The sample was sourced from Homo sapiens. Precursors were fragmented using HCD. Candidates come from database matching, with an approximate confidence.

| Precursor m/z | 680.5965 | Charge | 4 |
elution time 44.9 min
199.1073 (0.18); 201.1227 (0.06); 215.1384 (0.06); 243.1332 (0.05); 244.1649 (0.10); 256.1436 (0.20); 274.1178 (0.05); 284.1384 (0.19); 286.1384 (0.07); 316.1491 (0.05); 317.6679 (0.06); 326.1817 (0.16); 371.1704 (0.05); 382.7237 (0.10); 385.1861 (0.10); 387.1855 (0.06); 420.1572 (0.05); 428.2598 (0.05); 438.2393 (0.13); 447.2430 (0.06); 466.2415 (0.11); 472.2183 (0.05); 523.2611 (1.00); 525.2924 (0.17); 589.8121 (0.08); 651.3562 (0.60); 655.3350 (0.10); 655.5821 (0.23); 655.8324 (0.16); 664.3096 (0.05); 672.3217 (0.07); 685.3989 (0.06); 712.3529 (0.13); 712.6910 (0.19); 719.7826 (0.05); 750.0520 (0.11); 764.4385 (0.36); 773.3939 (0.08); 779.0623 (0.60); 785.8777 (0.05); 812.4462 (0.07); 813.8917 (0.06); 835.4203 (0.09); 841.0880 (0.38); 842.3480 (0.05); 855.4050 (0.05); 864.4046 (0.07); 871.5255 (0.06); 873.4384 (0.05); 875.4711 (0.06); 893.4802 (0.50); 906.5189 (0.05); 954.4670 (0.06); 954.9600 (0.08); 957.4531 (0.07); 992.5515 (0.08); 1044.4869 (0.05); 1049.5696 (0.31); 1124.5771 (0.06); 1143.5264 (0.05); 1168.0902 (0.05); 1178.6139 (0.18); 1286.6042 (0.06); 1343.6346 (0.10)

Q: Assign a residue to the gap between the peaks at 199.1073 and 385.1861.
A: For a gap of 186.0788, the match is tryptophan (W), with residue mass 186.0793.

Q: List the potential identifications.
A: TPWSLARPQGSC[Carbamidomethyl]SLEGVEIKGGSFR
ID confidence: very strong, 99%

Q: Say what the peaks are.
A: b(2) (199.1073), int SL (201.1227), int LE-CO (215.1384), int LE (243.1332), int PW-CO (256.1436), int WS (274.1178), int PW (284.1384), int EGV (286.1384), y(6)-NH3²⁺ (317.6679), y(6)²⁺ (326.1817), int PWS (371.1704), y(7)²⁺ (382.7237), b(3) (385.1861), int SLEG (387.1855), int SLAR (428.2598), y(8)-H2O²⁺ (438.2393), y(8)²⁺ (447.2430), y(4) (466.2415), b(4) (472.2183), y(5) (523.2611), y(10)²⁺ (525.2924), y(11)²⁺ (589.8121), y(6) (651.3562), y(24)⁴⁺ (655.3350), y(24)⁴⁺ isotope (655.5821), y(24)⁴⁺ 2nd isotope (655.8324), y(20)³⁺ (712.3529), y(20)³⁺ isotope (712.6910), y(21)³⁺ (750.0520), y(7) (764.4385), y(22)³⁺ (779.0623), b(7) (812.4462), y(23)³⁺ (841.0880), b(16)-H2O²⁺ (855.4050), b(16)²⁺ (864.4046), y(24)³⁺ (873.4384), y(8)-H2O (875.4711), y(8) (893.4802), y(18)²⁺ (954.4670), y(9) (992.5515), y(10) (1049.5696), y(21)²⁺ (1124.5771), y(22)²⁺ (1168.0902), y(11) (1178.6139)